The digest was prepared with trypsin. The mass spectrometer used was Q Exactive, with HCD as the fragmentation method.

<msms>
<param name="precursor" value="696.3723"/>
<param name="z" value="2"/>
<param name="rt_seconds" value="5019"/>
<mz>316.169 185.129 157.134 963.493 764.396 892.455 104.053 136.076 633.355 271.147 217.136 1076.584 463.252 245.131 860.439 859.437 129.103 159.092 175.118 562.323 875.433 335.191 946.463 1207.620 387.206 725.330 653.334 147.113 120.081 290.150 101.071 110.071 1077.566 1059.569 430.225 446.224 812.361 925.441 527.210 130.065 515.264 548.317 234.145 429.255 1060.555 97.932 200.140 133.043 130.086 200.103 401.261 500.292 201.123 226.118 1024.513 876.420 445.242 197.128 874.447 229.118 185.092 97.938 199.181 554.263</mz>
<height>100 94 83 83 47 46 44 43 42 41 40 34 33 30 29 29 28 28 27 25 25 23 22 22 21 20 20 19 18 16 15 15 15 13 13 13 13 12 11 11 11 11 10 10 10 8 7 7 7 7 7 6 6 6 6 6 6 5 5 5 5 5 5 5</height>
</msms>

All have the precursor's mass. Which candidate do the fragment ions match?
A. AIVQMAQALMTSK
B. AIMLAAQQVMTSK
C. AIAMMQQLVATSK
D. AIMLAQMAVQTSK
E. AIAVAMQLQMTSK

Choice D, AIMLAQMAVQTSK.

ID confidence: 99%
Peak labels: 316.17 b3; 185.13 b2; 157.13 a2; 963.49 y9; 764.40 y7; 892.46 y8; 104.05 imm(M); 633.36 y6; 217.14 internal IM-28; 1076.58 y10; 463.25 y4; 245.13 internal IM; 129.10 y1-18; 562.32 y5; 875.43 y8-17; 335.19 y3; 946.46 y9-17; 1207.62 y11; 147.11 y1; 101.07 imm(Q); 446.22 y4-17; 234.15 y2; 429.26 b4; 130.09 y1-17; 200.10 internal AQ; 401.26 a4; 500.29 b5; 445.24 y4-18; 874.45 y8-18